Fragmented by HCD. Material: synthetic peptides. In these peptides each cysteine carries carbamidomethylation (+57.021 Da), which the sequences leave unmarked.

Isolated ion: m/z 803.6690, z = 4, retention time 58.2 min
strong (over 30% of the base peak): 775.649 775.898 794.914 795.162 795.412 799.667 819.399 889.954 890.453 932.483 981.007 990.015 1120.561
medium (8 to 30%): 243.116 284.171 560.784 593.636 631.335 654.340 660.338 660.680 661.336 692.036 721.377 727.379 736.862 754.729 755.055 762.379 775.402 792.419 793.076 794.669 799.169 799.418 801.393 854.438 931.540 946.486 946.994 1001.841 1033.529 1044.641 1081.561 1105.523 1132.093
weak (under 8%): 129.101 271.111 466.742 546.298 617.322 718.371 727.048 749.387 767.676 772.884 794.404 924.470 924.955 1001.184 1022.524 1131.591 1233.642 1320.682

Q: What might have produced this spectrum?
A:
1) IPFCLQSCVKPLTYAISISTLGTDYVHK, 99%

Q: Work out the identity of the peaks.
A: y1-H2O 129.101, y2 284.171, y8 2+ 466.742, y4 546.298, y10 2+ 560.784, y11 2+ 617.322, b5 631.335, y5 661.336, y6 762.379, y27 4+ 775.402, y27 4+ 13C 775.649, y27 4+ 13C2 775.898, p-H2O 4+ 799.169, p-NH3 4+ 799.418, p-NH3 4+ 13C 799.667, y7-H2O 801.393, y7 819.399, b14 2+ 854.438, b15 2+ 889.954, b15 2+ 13C 890.453, y8 932.483, b16 2+ 946.486, b16 2+ 13C 946.994, b17-H2O 2+ 981.007, b17 2+ 990.015, y26 3+ 1001.184, b27 3+ 1022.524, y9 1033.529, b19-NH3 2+ 1081.561, b9 1105.523, y10 1120.561, b20-H2O 2+ 1131.591, b20-NH3 2+ 1132.093, y11 1233.642, y12 1320.682